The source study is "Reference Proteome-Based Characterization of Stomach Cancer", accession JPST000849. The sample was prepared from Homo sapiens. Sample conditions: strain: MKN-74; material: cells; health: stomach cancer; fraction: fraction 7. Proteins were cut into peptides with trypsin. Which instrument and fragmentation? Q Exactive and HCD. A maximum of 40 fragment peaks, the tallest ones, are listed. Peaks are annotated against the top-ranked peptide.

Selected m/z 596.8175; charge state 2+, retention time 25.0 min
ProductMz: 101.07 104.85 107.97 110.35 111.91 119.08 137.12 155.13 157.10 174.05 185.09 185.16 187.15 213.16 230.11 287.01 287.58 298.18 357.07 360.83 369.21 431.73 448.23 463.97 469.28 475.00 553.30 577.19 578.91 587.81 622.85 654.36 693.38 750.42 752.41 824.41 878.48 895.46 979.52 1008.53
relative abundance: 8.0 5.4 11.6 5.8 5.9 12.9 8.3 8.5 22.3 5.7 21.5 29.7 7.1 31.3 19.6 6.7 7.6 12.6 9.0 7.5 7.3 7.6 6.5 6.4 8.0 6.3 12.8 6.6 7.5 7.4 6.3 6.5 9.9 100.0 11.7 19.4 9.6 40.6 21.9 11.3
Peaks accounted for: 895.46 (y9+); 157.10 (a2+); 185.09 (b2+); 824.41 (y8+); 553.30 (y11++); 298.18 (b3+); 1008.53 (y10+); 693.38 (y7+); 155.13 (y1+); 137.12 (y1-H2O+); 469.28 (y5+); 587.81 (precursor-H2O++); 369.21 (b4+); 448.23 (y9++)
Hits:
  SPLAMSHASGVK(+8) (99%)
Intensity explained: 35% | Cleavages seen: 7 of 11 | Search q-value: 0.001 | Taxon: Homo sapiens